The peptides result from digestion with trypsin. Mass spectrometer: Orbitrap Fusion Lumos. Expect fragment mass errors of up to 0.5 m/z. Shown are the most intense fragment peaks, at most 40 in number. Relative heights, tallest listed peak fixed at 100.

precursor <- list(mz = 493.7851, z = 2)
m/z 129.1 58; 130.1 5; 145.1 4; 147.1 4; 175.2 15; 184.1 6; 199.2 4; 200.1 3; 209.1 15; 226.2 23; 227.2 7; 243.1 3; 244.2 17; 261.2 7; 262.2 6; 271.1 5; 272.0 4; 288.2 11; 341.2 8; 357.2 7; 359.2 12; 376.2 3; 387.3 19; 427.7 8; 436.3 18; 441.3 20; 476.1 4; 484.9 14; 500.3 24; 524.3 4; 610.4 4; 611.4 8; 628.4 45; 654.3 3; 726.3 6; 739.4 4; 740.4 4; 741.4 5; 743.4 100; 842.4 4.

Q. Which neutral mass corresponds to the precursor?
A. Neutral mass: 985.556 Da; formula: (m/z − 1.00728) × 2.

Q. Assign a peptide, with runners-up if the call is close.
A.
  DKDQLVLR | very strong, 99%

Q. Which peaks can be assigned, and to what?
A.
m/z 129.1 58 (none); 130.1 5 (none); 145.1 4 (none); 147.1 4 (none); 175.2 15 (y1+); 184.1 6 (none); 199.2 4 (none); 200.1 3 (none); 209.1 15 (none); 226.2 23 (b2-H2O+); 227.2 7 (none); 243.1 3 (none); 244.2 17 (b2+); 261.2 7 (none); 262.2 6 (none); 271.1 5 (y2-NH3+); 272.0 4 (none); 288.2 11 (y2+); 341.2 8 (b3-H2O+); 357.2 7 (none); 359.2 12 (b3+); 376.2 3 (none); 387.3 19 (y3+); 427.7 8 (none); 436.3 18 (y7++); 441.3 20 (none); 476.1 4 (none); 484.9 14 (p-H2O++); 500.3 24 (y4+); 524.3 4 (none); 610.4 4 (y5-H2O+); 611.4 8 (y5-NH3+); 628.4 45 (y5+); 654.3 3 (none); 726.3 6 (y6-NH3+); 739.4 4 (none); 740.4 4 (none); 741.4 5 (none); 743.4 100 (y6+); 842.4 4 (none).

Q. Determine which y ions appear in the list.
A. y1, y2, y3, y4, y5, y6 and y7.

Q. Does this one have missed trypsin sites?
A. 1 in total, after K2.